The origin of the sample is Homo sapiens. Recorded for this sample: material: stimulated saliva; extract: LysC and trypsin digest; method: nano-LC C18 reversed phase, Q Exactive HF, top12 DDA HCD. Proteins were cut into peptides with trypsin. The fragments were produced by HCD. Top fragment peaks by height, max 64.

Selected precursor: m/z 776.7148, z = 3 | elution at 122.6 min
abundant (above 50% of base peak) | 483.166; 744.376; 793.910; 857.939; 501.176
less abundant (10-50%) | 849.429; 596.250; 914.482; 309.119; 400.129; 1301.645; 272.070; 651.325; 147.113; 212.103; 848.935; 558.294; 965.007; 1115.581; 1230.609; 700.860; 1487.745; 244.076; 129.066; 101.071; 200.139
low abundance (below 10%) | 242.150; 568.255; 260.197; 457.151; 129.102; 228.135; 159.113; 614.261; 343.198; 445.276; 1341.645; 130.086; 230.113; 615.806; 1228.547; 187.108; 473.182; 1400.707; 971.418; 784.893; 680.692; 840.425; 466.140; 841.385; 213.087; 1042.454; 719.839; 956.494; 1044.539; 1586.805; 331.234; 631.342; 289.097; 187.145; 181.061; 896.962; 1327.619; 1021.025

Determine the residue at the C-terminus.
Lysine, written K.

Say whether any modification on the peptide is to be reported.
Yes, namely cyclisation to pyroglutamate on the N-terminus and carbamidomethylation on C2.

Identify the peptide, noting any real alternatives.
#1 (pyro)-QC(cam)QTLQVSVADAEQRGENALK - 99%

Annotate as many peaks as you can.
imm(Q) 101.071 | y1-H2O+ 129.102 | y1-NH3+ 130.086 | y1+ 147.113 | int(VS-CO) 159.113 | int(VS) 187.108 | int(QV-CO) 200.139 | int(QT-H2O) 212.103 | int(QV) 228.135 | int(QT) 230.113 | int(LQ) 242.150 | a2+ 244.076 | y2+ 260.197 | b2+ 272.070 | int(C(cam)Q) 289.097 | y3+ 331.234 | int(QTL) 343.198 | b3+ 400.129 | y4+ 445.276 | a4+ 473.182 | b4-H2O+ 483.166 | b4+ 501.176 | y10++ 558.294 | b5-H2O+ 596.250 | b5+ 614.261 | y11++ 615.806 | y6+ 631.342 | y12++ 651.325 | y13++ 700.860 | y14++ 744.376 | y15++ 793.910 | b7+ 841.385 | y16-H2O++ 848.935 | y16-NH3++ 849.429 | y16++ 857.939 | y17++ 914.482 | y18-NH3++ 956.494 | y18++ 965.007 | y9+ 1044.539 | y10+ 1115.581 | y11+ 1230.609 | y12+ 1301.645 | y13+ 1400.707 | y14+ 1487.745 | y15+ 1586.805

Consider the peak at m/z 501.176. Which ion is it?
m/z 501.176 = b4+; the first 4 residues (QCQT), charge 1+.

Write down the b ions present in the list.
b2, b3, b4, b5 and b7.

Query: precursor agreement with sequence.
Expected m/z 776.7131; deviation +2.1 ppm.